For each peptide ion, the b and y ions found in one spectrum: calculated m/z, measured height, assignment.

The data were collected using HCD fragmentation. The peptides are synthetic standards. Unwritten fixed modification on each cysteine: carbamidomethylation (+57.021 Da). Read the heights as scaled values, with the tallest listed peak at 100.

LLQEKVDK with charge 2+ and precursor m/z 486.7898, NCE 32
147.113 15 y1
227.175 26 b2
262.140 12 y2
355.234 5 b3
361.208 14 y3
373.706 11 y6^2+
430.248 46 y7^2+
489.303 17 y4
618.346 39 y5
746.404 100 y6
826.467 7 b7
859.488 42 y7

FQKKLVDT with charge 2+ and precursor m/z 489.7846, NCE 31
120.066 40 y1
235.092 60 y2
276.134 67 b2
372.742 15 b6^2+
416.250 18 y7^2+
430.255 54 b7^2+
575.340 27 y5
645.408 30 b5
703.435 100 y6
744.477 49 b6
831.493 13 y7
859.504 16 b7

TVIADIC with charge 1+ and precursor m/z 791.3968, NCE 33
179.048 74 y1
201.123 100 b2
292.133 38 y2
314.207 49 b3
385.245 30 b4
407.159 6 y3
478.197 9 y4
500.271 40 b5

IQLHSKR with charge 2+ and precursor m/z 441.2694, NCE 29
175.119 17 y1
242.150 54 b2
264.156 10 y4^2+
303.214 4 y2
320.698 21 y5^2+
355.234 5 b3
384.727 24 y6^2+
390.246 22 y3
492.293 3 b4
527.305 55 y4
579.325 2 b5
640.389 100 y5
707.420 3 b6
768.448 18 y6